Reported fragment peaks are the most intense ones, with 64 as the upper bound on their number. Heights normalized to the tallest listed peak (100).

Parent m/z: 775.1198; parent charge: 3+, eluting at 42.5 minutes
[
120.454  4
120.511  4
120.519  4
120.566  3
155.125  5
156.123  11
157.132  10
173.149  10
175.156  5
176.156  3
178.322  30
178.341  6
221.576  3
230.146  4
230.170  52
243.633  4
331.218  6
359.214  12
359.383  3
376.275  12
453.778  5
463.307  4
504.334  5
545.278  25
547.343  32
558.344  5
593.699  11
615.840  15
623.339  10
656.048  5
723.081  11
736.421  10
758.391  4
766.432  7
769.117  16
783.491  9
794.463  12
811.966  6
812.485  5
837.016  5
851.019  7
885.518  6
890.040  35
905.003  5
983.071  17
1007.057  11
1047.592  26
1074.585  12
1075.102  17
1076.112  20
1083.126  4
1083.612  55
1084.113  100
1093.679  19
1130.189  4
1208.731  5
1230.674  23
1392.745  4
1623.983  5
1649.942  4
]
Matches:
1) (tmt)-EADNVK(tmt)DK(tmt)LC(cam)SK(tmt) - 0.99
Formula: C89[13C]16H179N21[15N]4O30S
Calculated monoisotopic mass: 2322.3389 Da
Precursor mass error: -0.6 ppm
Intensity explained: 43%
Bonds covered: 8 of 11
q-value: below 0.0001
From protein: Protein canopy homolog 2 (CNPY2, Q9Y2B0)
Taxon: Homo sapiens
Measured neutral mass: 2322.338 Da
Order not shown by the fragments: A2-D3, N4-V5, K6-D7
Ion assignments: 230.170: cleaved tag, 331.218: a1, 359.214: b1, 376.275: y1, 463.307: y2, 545.278: b3, 547.343: y5^2+, 593.699: y9^3+, 615.840: b7^2+, 623.339: y3, 736.421: y4, 758.391: b5, 769.117: parent-H2O^3+, 783.491: y7^2+, 794.463: b8^2+, 851.019: b9^2+, 890.040: y9^2+, 983.071: y11^2+, 1093.679: y5, 1230.674: b7

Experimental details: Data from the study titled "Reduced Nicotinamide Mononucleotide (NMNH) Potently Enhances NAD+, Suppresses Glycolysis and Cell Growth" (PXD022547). Organism of origin: Homo sapiens. Proteins were subjected to digestion with trypsin. For these measurements the instrument was Orbitrap Fusion Lumos and fragmentation was done by HCD.